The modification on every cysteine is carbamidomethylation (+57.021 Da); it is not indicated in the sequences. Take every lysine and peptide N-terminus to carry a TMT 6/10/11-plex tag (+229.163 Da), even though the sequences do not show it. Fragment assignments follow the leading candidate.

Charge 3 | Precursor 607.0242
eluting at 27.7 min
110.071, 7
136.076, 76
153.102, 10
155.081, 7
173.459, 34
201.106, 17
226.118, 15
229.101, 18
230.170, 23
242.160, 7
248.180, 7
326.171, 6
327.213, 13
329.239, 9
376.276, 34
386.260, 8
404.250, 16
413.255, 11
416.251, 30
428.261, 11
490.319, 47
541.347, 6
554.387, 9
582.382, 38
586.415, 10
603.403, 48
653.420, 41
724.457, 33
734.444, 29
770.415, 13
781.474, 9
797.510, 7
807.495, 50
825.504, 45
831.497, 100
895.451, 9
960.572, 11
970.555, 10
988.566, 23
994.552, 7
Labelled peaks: 376.28 y1, 490.32 y2, 603.40 y3, 734.44 y4, 831.50 y5, 416.25 y5^2+, 994.55 y6, 329.24 b1, 386.26 b2, 582.38 b4, 653.42 b5, 724.46 b6, 825.50 b7, 988.57 b8, 807.50 b7-H2O, 970.56 b8-H2O, 554.39 a4, 797.51 a7, 960.57 a8, 155.08 internal-GP, 201.11 internal-PM-CO, 229.10 internal-PM, 136.08 immonium Y, 230.17 whole tag
Call: VGPVAATYPMLNK
Reliability: 99%
Mods: only the fixed ones
Calculated monoisotopic mass: 1818.0479 Da
Mass error: +1.6 ppm
Bonds covered: 11 of 12
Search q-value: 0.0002
Taxon: Homo sapiens

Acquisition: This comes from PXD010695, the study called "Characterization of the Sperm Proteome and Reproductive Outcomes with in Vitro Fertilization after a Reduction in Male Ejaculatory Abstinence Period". Biological source: Homo sapiens. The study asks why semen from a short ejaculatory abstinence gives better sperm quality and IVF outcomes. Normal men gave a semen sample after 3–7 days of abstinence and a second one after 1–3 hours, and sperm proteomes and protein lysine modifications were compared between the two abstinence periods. Protein digestion was performed with trypsin. Peptides were fragmented with HCD and the spectra were recorded on Orbitrap Fusion.